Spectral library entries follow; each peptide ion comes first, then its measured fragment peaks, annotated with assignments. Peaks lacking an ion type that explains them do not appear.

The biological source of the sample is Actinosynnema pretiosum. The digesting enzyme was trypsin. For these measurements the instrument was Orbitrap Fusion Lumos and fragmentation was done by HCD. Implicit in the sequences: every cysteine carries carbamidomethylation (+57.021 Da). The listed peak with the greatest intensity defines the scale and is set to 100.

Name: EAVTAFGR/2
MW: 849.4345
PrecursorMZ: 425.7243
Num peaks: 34
102.055 10 a_1+
112.087 6 immonium R-NH3
120.081 27 immonium F
143.118 7 internal AV-CO
157.108 2 y_1-H2O+
158.092 21 y_1-NH3+
171.113 3 internal AV
173.092 68 a_2+
173.128 9 internal VT-CO
175.119 38 y_1+
183.076 23 b_2-H2O+
183.112 9 internal VT-H2O
191.117 9 internal AF-CO
201.087 32 b_2+
201.121 9 internal VT
205.097 6 internal FG
215.113 27 y_2-NH3+
219.113 7 internal AF
232.140 23 y_2+
272.159 5 a_3+
276.133 4 internal AFG
282.143 4 b_3-H2O+
320.158 4 internal TAF
362.181 36 y_3-NH3+
379.208 50 y_3+
383.193 5 b_4-H2O+
433.220 5 y_4-NH3+
450.245 63 y_4+
533.282 6 y_5-H2O+
534.264 5 y_5-NH3+
551.292 100 y_5+
632.346 3 y_6-H2O+
650.361 25 y_6+
721.394 4 y_7+
Chance of being right: 0.99

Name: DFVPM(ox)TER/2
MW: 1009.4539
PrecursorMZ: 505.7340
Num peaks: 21
120.080 7 immonium F
158.092 2 y_1-NH3+
175.119 14 y_1+
231.097 2 internal TE
235.107 100 a_2+
245.094 4 b_2-H2O+
263.102 27 b_2+
286.149 3 y_2-H2O+
287.135 2 y_2-NH3+
293.153 12 y_5-CH4SO++
304.161 3 y_2+
325.151 15 y_5++
388.182 4 y_3-NH3+
405.208 9 y_3+
488.248 13 y_4-CH4SO+
552.244 6 y_4+
585.298 100 y_5-CH4SO+
632.268 1 y_5-NH3+
649.296 23 y_5+
684.365 11 y_6-CH4SO+
748.362 3 y_6+
Chance of being right: 0.99